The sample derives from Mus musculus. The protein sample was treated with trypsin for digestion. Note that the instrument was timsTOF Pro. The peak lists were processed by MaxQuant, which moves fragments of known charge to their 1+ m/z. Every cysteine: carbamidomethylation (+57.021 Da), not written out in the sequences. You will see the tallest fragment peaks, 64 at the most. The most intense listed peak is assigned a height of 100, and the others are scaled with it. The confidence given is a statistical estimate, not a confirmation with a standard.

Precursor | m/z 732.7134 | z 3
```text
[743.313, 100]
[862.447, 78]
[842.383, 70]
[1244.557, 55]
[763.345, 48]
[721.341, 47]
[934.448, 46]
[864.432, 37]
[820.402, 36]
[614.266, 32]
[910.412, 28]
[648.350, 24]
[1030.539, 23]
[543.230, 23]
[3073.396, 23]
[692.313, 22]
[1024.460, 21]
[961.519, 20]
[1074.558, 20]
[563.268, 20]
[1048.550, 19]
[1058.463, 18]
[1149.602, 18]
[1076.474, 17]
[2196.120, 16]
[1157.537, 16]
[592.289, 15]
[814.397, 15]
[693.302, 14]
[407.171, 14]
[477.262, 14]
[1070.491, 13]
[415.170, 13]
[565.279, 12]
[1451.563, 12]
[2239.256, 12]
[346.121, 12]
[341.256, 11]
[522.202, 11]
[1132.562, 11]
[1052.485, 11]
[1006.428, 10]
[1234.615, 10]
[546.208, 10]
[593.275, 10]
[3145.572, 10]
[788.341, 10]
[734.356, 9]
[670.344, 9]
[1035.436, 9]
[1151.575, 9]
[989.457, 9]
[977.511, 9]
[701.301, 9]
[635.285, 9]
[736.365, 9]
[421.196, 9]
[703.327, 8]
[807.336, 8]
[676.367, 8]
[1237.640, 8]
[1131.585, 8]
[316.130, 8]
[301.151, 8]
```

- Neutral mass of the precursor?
  2195.118 Da; that is (m/z − 1.00728) times 3.

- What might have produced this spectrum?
  KVICFVDVSTLNVEDKDSK, probability 0.99

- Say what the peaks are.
  341.256  b3
407.171  CFV internal
477.262  y4
522.202  CFVD internal
592.289  y5
648.350  b5
703.327  y6-H2O
721.341  y6
820.402  y7
862.447  b7
934.448  y8
961.519  b8
1030.539  b9-H2O
1048.550  b9
1131.585  b10-H2O
1132.562  b10-NH3
1149.602  b10
2196.120  prec

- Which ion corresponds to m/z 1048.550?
  The ion observed at m/z 1048.550 is b9. It represents the first 9 residues (KVICFVDVS), charge 1+.

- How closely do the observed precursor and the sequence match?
  With a calculated m/z of 732.7121, the error comes to +1.8 ppm.

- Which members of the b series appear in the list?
  b3, b5, b7, b8, b9 and b10.

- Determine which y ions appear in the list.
  y4, y5, y6, y7 and y8.